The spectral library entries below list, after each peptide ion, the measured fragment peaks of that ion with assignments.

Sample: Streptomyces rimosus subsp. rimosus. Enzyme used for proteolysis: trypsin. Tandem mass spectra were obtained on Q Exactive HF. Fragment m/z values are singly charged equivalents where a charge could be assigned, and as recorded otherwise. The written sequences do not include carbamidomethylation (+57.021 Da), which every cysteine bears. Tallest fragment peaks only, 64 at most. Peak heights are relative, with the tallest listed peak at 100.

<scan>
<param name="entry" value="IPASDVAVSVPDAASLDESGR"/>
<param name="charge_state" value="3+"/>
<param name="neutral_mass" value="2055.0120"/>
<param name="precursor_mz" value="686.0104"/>
<MZ>169.098 175.119 185.093 201.124 213.088 217.082 226.119 229.118 246.157 256.129 284.125 302.151 319.173 345.193 355.162 371.157 373.188 448.216 470.227 484.240 486.272 515.259 529.316 541.263 557.312 563.244 583.310 640.332 652.328 654.347 676.328 694.316 701.322 709.347 723.367 753.417 755.442 763.359 793.386 814.406 822.437 834.396 840.440 905.433 921.508 927.492 939.517 964.504 967.522 987.491 992.496 998.528 1020.462 1044.490 1099.498 1117.515 1143.557 1202.620 1299.677 1335.822 1521.878 1622.925 1709.949 1839.005</MZ>
<h>9 13 10 7 32 9 5 6 26 5 31 8 10 10 8 17 14 21 16 8 9 16 5 26 6 27 16 18 6 27 23 7 33 8 7 11 25 54 7 24 46 30 8 36 9 19 6 10 14 9 13 20 29 24 9 100 10 13 5 6 19 12 21 13</h>
<annotation>"internal PA" "y1+" "internal PD-CO" "internal SL" "internal PD" "internal ES" "" "internal LD" "" "internal PAS" "internal PDA" "" "y3+" "" "internal PDAA" "internal PASD" "" "y4+" "internal PASDV" "b5+" "" "" "" "internal PASDVA" "" "y5+" "b6+" "" "" "b7+" "y6+" "" "" "" "" "b8+" "" "y7+" "" "" "b9-H2O+" "y8+" "" "y9+" "b10-H2O+" "" "b10+" "" "" "" "" "" "y10+" "" "y11-H2O+" "y11+" "" "" "" "" "" "" "" ""</annotation>
</scan>
Estimated probability: 0.99

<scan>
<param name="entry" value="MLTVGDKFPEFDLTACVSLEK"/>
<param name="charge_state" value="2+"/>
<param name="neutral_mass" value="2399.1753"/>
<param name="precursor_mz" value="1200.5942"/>
<MZ>173.128 175.120 191.091 199.108 201.123 214.117 217.137 226.119 227.102 243.109 245.131 258.145 270.182 276.155 301.152 328.170 342.178 346.181 373.172 389.243 393.189 427.238 448.221 476.273 489.203 501.270 575.343 586.341 599.296 604.350 616.345 617.294 648.334 695.357 730.367 735.374 745.391 786.454 806.412 864.468 874.450 892.461 901.471 907.460 1020.546 1115.609 1135.570 1282.636 1345.690 1348.731 1380.672 1458.785 1459.763 1508.732 1541.881 1602.847 1606.818 1655.788 1656.828 1691.791 1811.984 1956.915 2058.051 2987.462</MZ>
<h>7 11 11 6 9 5 8 5 5 5 10 10 5 6 7 20 6 13 12 5 7 7 6 17 6 6 5 6 5 25 5 6 7 14 14 10 5 5 8 10 18 39 8 8 11 6 8 9 21 9 10 4 6 100 6 15 4 13 13 5 45 5 6 9</h>
<annotation>"internal TV-CO" "" "" "internal PE-CO" "internal TV" "" "a2+" "" "internal PE" "" "b2+" "y2-H2O+" "" "y2+" "internal GDK" "b3-H2O+" "" "b3+" "internal TVGD" "y3+" "" "b4-H2O+" "internal GDKF" "y4+" "" "" "y5+" "" "b6-H2O+" "" "" "b6+" "" "" "" "y6+" "b7+" "" "y7+" "a8+" "b8-H2O+" "b8+" "" "y8+" "y9+" "" "y10+" "y11+" "" "" "b12+" "" "" "y13+" "" "" "" "y14+" "" "" "" "" "" ""</annotation>
</scan>
Estimated probability: 0.99

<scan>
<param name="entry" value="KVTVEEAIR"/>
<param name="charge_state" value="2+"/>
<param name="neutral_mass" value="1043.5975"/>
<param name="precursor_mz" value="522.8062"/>
<MZ>74.061 84.045 84.082 86.097 101.072 101.108 102.056 110.072 120.081 129.067 129.103 136.076 147.113 158.093 173.129 175.120 183.114 183.150 185.130 185.166 191.083 200.176 201.088 201.124 210.161 211.120 211.145 212.104 213.161 225.099 228.172 231.114 239.115 240.098 271.177 288.204 295.153 311.138 327.199 349.185 359.241 441.225 448.251 458.314 488.286 505.291 540.293 576.311 587.354 617.327 703.353 716.397 787.436 799.434 814.388 817.445 819.419 832.397 898.501 916.513 926.506 931.474 1025.542 1027.584</MZ>
<h>4 9 70 31 5 8 6 11 5 5 100 4 5 5 4 36 2 14 3 26 3 3 3 5 4 3 4 2 10 3 7 3 4 8 3 3 3 2 2 5 7 6 5 6 9 9 6 4 9 15 14 24 14 4 4 93 3 28 3 31 3 4 19 6</h>
<annotation>"imm. T" "imm. E-H2O" "imm. K-NH3" "imm. L/I" "" "a1+" "imm. E" "" "" "" "" "" "" "y1-NH3+" "" "y1+" "" "" "" "" "" "a2+" "" "" "b2-H2O+" "" "b2-NH3+" "" "" "" "b2+" "" "" "" "y2-NH3+" "y2+" "" "" "" "" "y3+" "" "" "" "y4+" "" "" "" "" "y5+" "" "y6+" "" "y7-H2O+" "" "y7+" "" "" "y8-H2O+" "y8+" "" "" "" ""</annotation>
</scan>
Estimated probability: 0.99

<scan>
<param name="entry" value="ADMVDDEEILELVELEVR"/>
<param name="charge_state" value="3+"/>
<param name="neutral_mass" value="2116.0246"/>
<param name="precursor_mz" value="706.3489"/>
<MZ>147.113 157.133 159.091 169.098 169.134 171.113 171.149 175.120 183.150 185.128 185.164 187.072 191.081 197.129 199.180 200.140 201.087 201.123 213.160 214.155 215.139 218.151 225.123 227.176 228.134 229.118 242.149 243.135 263.139 268.165 272.173 274.188 300.156 303.178 313.189 318.114 339.206 346.144 403.232 489.151 516.320 525.261 559.325 624.288 642.358 645.357 688.361 732.314 744.429 755.446 773.419 801.453 831.378 857.511 868.533 905.319 914.531 986.554 1015.582 1018.404 1099.637 1124.605 1150.664 1298.719</MZ>
<h>17 12 24 11 54 29 14 78 11 16 19 19 27 41 24 14 17 32 17 29 28 14 12 19 12 27 19 34 15 13 32 50 16 18 12 11 15 11 14 14 43 11 15 12 31 100 40 11 94 24 13 12 12 55 23 14 17 64 17 10 27 13 27 48</h>
<annotation>"" "" "" "" "" "" "" "y1+" "" "" "" "b2+" "" "" "" "" "" "" "" "" "" "" "" "" "" "" "" "" "" "" "" "y2+" "" "" "" "b3+" "" "internal DMV" "y3+" "internal DDEE" "y4+" "" "" "" "" "y5+" "" "" "y6+" "" "" "" "" "y7+" "" "b8+" "" "y8+" "" "b9+" "y9+" "" "" ""</annotation>
</scan>
Estimated probability: 0.99

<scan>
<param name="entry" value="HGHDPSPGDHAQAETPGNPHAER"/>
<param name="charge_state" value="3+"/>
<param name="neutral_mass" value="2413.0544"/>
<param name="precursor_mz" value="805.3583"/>
<MZ>175.118 191.080 191.098 195.088 200.104 217.487 253.093 288.203 299.777 310.113 314.137 332.147 375.197 439.216 447.175 452.270 505.217 506.979 563.248 567.306 588.262 588.349 589.351 609.315 612.245 622.268 631.266 659.282 686.354 700.360 714.367 715.358 716.382 727.408 735.333 740.664 741.396 760.337 760.814 761.409 785.368 787.397 788.392 800.351 877.429 883.902 900.360 975.457 975.946 978.475 1037.422 1042.469 1107.521 1108.459 1108.501 1110.994 1178.556 1236.526 1306.617 1377.644 1436.602 1783.816 1967.893 2414.068</MZ>
<h>7 4 2 12 1 1 6 3 1 3 7 2 2 2 25 1 2 2 3 1 2 5 17 6 1 1 1 2 2 16 4 2 1 3 2 2 100 2 2 5 4 6 8 4 33 2 3 4 3 11 9 2 6 9 5 3 15 9 6 6 6 12 26 10</h>
<annotation>"y1+" "" "" "b2+" "internal AQ" "" "internal HD" "" "" "internal GHD" "b3-H2O+" "b3+" "y3+" "y8++" "b4+" "" "" "" "" "" "" "" "" "y5+" "" "" "b6+" "" "" "" "" "" "" "" "" "y21+++" "" "" "b15-NH3++" "" "" "" "" "" "y8+" "y17-NH3++" "b9+" "y19-H2O++" "y19-NH3++" "y9+" "b10+" "" "y10+" "b11+" "" "" "y11+" "b12+" "y12+" "y13+" "b14+" "y17+" "y19+" "p+"</annotation>
</scan>
Estimated probability: 0.99

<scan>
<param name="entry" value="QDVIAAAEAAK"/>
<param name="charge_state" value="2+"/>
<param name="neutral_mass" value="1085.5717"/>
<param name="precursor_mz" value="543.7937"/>
<MZ>84.045 84.081 86.097 101.072 102.055 106.045 110.072 120.081 129.103 130.086 136.076 141.103 143.082 147.113 157.134 169.097 175.119 185.165 191.081 198.088 199.072 201.087 213.160 216.098 218.150 226.083 227.067 244.094 272.125 272.173 280.132 285.194 289.187 298.140 315.167 320.162 325.152 326.135 343.163 359.192 386.205 410.241 411.223 414.198 418.231 439.220 482.260 485.241 489.267 509.278 527.289 560.305 580.312 616.380 631.343 651.348 668.375 689.357 744.429 780.393 802.440 843.493 873.479 1068.574</MZ>
<h>10 6 100 16 6 4 12 31 18 6 37 5 7 19 4 6 18 21 6 10 4 6 9 6 15 27 11 36 11 6 4 4 20 11 4 14 16 10 35 12 4 5 8 12 10 10 4 6 16 5 5 36 4 4 80 8 42 15 43 7 8 12 9 29</h>
<annotation>"imm. E-H2O" "imm. K-NH3" "imm. L/I" "a1+" "imm. E" "" "" "" "y1-H2O+" "y1-NH3+" "" "" "internal AA" "y1+" "" "" "" "internal VI-CO" "" "" "" "internal AE" "internal VI" "a2+" "y2+" "b2-H2O+" "b2-NH3+" "b2+" "internal AAE" "" "" "" "y3+" "" "a3+" "" "b3-H2O+" "b3-NH3+" "b3+" "" "" "" "" "" "y4+" "b4-NH3+" "" "" "y5+" "b5-H2O+" "b5+" "y6+" "b6-H2O+" "" "y7+" "b7-H2O+" "" "" "y8+" "b8-H2O+" "" "y9+" "" ""</annotation>
</scan>
Estimated probability: 0.99